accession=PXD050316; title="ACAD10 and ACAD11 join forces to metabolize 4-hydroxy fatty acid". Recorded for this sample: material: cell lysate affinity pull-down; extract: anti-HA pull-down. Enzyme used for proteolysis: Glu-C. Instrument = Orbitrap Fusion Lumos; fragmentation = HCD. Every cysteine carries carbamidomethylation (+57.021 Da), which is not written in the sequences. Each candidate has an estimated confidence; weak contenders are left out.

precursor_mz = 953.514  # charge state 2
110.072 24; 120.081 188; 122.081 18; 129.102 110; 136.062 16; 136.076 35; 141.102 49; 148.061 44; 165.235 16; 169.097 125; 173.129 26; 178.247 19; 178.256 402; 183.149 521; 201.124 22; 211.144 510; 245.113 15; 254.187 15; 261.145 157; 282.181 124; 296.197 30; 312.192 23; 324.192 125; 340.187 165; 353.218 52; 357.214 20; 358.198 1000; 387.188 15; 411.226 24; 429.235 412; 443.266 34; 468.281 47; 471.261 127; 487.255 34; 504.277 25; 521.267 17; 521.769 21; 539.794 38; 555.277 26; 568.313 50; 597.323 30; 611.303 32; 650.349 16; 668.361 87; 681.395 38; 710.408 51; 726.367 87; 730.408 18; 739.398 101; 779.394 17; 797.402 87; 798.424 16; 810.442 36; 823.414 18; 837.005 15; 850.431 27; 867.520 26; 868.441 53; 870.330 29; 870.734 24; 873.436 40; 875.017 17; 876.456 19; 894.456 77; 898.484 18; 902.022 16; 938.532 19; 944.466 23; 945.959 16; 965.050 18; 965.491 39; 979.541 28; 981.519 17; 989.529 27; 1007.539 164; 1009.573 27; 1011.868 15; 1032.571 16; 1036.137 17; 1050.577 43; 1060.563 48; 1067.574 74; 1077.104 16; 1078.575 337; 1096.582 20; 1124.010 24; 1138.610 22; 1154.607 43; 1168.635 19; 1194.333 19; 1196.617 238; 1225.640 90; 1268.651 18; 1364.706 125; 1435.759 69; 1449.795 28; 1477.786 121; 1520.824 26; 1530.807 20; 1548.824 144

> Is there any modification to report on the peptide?
Yes, this peptide carries cyclisation to pyroglutamate on the N-terminus.

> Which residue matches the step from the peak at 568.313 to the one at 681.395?
Delta = 113.082; match: leucine or isoleucine (L/I) (residue mass 113.084).

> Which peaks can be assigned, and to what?
| m/z | ion |
|---|---|
| 358.198 | y3+ |
| 183.149 | internal-PL-CO |
| 211.144 | internal-PL |
| 429.235 | y4+ |
| 1078.575 | y10-H2O+ |
| 1196.617 | b10+ |
| 120.081 | imm. F |
| 340.187 | y3-H2O+ |
| 261.145 | y2+ |
| 1548.824 | b14+ |
| 471.261 | b4+ |
| 169.097 | internal-PA |
| 1364.706 | b12+ |
| 324.192 | b3+ |
| 282.181 | internal-PAI |
| 1477.786 | b13+ |
| 739.398 | b13++ |
| 1225.640 | y11+ |
| 726.367 | internal-PLEKEE |
| 1067.574 | b9+ |
| 1435.759 | y13+ |
| 353.218 | internal-PAIA |
| 710.408 | y7+ |
| 568.313 | b5+ |
| 141.102 | internal-PA-CO |
| 468.281 | internal-PLEK |
| 148.061 | y1+ |
| 681.395 | b6+ |
| 539.794 | y10-H2O++ |
| 810.442 | b7+ |
| 487.255 | internal-FPLE |
| 443.266 | a4+ |
| 597.323 | internal-PLEKE |
| 296.197 | a3+ |
| 1449.795 | a13+ |
| 1520.824 | a14+ |
| 411.226 | y4-H2O+ |
| 1096.582 | y10+ |
| 1530.807 | b14-H2O+ |
| 938.532 | b8+ |
| 387.188 | internal-EKE |

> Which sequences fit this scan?
- [Gln->pyro-Glu]-QLVFPLEKEEPAIAPIE	0.99

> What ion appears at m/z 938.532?
Peak at m/z 938.532, assigned b8+: the first 8 residues (QLVFPLEK), charge 1+.

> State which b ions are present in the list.
b3, b4, b5, b6, b7, b8, b9, b10, b12, b13 and b14.

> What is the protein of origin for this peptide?
U3 small nucleolar RNA-associated protein 14 homolog A (UTP14A, Q9BVJ6), residues 156 to 172.